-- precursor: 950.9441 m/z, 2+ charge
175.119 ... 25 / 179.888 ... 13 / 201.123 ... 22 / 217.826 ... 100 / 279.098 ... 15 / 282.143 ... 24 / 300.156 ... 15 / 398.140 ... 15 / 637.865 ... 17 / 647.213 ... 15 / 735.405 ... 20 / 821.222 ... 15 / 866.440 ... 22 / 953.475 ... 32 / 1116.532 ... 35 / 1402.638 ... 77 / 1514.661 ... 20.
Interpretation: EVAAQGNDYSMAFLTQR
Probability correct: 0.90
Modified residues: none
Molecular formula: C81H125N23O28S
Calculated monoisotopic mass: 1899.8785 Da
Cleavages seen: 7 of 16
Peak labels:
1402.638 y12
1116.532 y9
953.475 y8
175.119 y1
282.143 b3-H2O
866.440 y7
201.123 a2
735.405 y6
300.156 b3

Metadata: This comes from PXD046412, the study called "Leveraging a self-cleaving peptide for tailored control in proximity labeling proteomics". The origin of the sample is Homo sapiens. The sample: material: cells; extract: streptavidin pull-down of biotinylated proteins. Proteolysis: trypsin. Which instrument? Q Exactive HF. The peak lists were processed by MaxQuant, which moves fragments of known charge to their 1+ m/z.